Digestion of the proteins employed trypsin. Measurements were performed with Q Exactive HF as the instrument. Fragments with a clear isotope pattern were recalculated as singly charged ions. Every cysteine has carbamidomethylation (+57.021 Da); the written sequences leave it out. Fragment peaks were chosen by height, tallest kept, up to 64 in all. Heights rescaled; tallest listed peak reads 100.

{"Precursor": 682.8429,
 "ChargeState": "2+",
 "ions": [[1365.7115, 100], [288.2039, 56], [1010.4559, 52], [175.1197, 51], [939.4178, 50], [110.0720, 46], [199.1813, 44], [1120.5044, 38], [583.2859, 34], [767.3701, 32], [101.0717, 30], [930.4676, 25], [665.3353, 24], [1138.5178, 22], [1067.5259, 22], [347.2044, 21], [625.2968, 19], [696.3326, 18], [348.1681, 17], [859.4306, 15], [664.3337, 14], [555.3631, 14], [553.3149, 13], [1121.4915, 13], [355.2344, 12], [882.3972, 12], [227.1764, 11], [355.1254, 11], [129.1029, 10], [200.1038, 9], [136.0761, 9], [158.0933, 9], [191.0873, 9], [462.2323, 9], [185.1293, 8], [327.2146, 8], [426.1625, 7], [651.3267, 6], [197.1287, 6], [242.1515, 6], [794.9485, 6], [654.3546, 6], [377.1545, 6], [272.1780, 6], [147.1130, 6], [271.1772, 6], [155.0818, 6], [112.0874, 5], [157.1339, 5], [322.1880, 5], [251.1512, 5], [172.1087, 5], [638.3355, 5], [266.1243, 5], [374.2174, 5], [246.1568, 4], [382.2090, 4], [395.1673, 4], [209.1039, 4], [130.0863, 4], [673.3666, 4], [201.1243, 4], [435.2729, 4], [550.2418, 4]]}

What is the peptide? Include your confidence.
1. LIQAGDAAYDTAR (0.99)

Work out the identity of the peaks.
Imm-Q (101.0717), Imm-R-NH3 (112.0874), Imm-Y (136.0761), y1-NH3 (158.0933), internal QA-CO (172.1087), y1 (175.1197), a2 (199.1813), internal QA (200.1038), b2 (227.1764), internal IQ (242.1515), y2 (246.1568), y3 (347.2044), b3 (355.2344), y4 (462.2323), y5 (625.2968), y6 (696.3326), y7 (767.3701), y8 (882.3972), y9 (939.4178), y10 (1010.4559), y11-H2O (1120.5044), y11-NH3 (1121.4915), y11 (1138.5178)

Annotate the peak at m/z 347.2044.
That peak, m/z 347.2044, is y3: the last 3 residues (TAR), charge 1+.

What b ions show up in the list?
b2 and b3.

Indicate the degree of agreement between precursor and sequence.
The calculated m/z is 682.8439, so the error is -1.4 ppm.